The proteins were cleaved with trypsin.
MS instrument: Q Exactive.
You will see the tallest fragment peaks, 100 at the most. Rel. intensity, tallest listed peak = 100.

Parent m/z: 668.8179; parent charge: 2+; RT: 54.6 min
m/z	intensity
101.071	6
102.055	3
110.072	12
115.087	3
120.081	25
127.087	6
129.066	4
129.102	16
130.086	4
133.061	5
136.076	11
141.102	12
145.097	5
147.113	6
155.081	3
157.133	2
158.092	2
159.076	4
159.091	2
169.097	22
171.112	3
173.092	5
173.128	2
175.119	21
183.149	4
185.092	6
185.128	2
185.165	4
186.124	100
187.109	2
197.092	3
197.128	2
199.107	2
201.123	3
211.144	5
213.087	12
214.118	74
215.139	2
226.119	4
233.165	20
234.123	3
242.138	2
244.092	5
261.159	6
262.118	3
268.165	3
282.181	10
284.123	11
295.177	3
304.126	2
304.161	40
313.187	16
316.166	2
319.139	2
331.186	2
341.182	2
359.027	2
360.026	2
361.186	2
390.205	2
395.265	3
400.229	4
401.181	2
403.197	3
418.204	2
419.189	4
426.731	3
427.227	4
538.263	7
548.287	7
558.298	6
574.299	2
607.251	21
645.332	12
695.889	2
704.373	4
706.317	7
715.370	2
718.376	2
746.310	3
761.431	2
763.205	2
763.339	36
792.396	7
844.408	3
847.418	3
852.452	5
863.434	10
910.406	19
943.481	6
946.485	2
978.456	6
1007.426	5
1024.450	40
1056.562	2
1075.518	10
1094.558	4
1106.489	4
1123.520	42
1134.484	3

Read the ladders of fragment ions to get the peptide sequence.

Charge 2+ and m/z 668.8179 put the neutral mass of the precursor at 1335.621 Da.

Start at 19.018 (water plus a proton) and follow the y series from the C-terminus:
y1 175.119: +156.101 = R
y2 304.161: +129.042 = E
y3 419.189: +115.028 = D
y5 607.251: +188.062 = a gap, perhaps G + M, or S + T
y6 706.317: +99.066 = V
y7 763.339: +57.022 = G
y8 910.406: +147.067 = F
y9 1024.450: +114.044 = N
y10 1123.520: +99.070 = V
Step from the last y ion to MH+: 213.11 = a gap, perhaps G + R, or N + V

The b-ion series, read from the N-terminus, with a start of 1.007 (one proton):
b2 214.118: +213.111 = a gap, perhaps G + R, or N + V
b3 313.187: +99.069 = V
b4 427.227: +114.040 = N
b5 574.299: +147.072 = F

So far the sequence reads [213.111]VNFGV[188.062]DER, with masses in place of the unread parts.

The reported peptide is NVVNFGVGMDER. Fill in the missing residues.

213.111: NV, 213.111 by calculation
188.062: GM, 188.062 by calculation
Its calculated mass is 1335.624 Da, and the precursor gives 1335.621.

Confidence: 0.99
Fragment annotation: [(102.055, "imm(E)"), (120.081, "imm(F)"), (158.092, "y_1-NH3"), (175.119, "y_1"), (186.124, "a_2"), (197.092, "b_2-NH3"), (214.118, "b_2"), (234.123, "NF-CO internal"), (262.118, "NF internal"), (295.177, "b_3-H2O"), (304.161, "y_2"), (313.187, "b_3"), (319.139, "NFG internal"), (361.186, "VNF internal"), (401.181, "y_3-H2O"), (419.189, "y_3"), (427.227, "b_4"), (574.299, "b_5"), (607.251, "y_5"), (706.317, "y_6"), (746.310, "y_7-NH3"), (763.339, "y_7"), (910.406, "y_8"), (1007.426, "y_9-NH3"), (1024.450, "y_9"), (1106.489, "y_10-NH3"), (1123.520, "y_10")]
Probably co-isolated: FIPDAFSGTPGAR, 2+, precursor 668.34. Ions: b_2 261.159, y_4 400.229, y_6 558.298, y_7 645.332, y_8 792.396, y_9 863.434, y_11 1075.518